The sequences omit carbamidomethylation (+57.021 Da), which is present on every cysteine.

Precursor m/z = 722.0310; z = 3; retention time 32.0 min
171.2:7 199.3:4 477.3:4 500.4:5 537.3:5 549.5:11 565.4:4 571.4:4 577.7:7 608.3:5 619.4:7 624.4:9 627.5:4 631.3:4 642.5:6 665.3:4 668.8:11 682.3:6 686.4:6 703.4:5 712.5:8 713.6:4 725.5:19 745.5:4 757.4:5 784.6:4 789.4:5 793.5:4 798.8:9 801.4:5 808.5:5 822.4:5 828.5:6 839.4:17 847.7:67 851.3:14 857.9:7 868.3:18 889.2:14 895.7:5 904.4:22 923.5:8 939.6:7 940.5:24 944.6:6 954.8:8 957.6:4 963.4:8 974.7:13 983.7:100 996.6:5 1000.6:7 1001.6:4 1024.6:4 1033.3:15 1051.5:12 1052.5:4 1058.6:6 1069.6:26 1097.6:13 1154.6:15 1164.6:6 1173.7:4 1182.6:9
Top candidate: VVGTNPFIVGSEGEEGNRFR (confidence 0.90)
Precursor error: +0.1 ppm | Matched intensity: 45% | Bond coverage: 9 of 19 | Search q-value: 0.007 | Order taken from the database: G10-R20
Fragment assignments: 171.2 is a2; 199.3 is b2; 619.4 is y11(2+); 668.8 is y12(2+); 725.5 is y13(2+); 798.8 is y14(2+); 828.5 is b8; 847.7 is y15(2+); 904.4 is y16(2+); 954.8 is y17(2+); 974.7 is y18-H2O(2+); 983.7 is y18(2+); 1033.3 is y19(2+); 1182.6 is b12-H2O

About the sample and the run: Recorded for this sample: run type: fraction series; organism: Candidatus Nanohaloarchaeum antarcticus with Halorubrum lacusprofundi (enrichment co-culture); material: cells (whole cell protein extract); extract: SDS-PAGE gel slice, in-gel trypsin digest; fraction: gel slice 95-175 kDa. Proteins were cut into peptides with trypsin. Instrument = Orbitrap Fusion Lumos. MS2 resolution: low (0.5 m/z tolerance).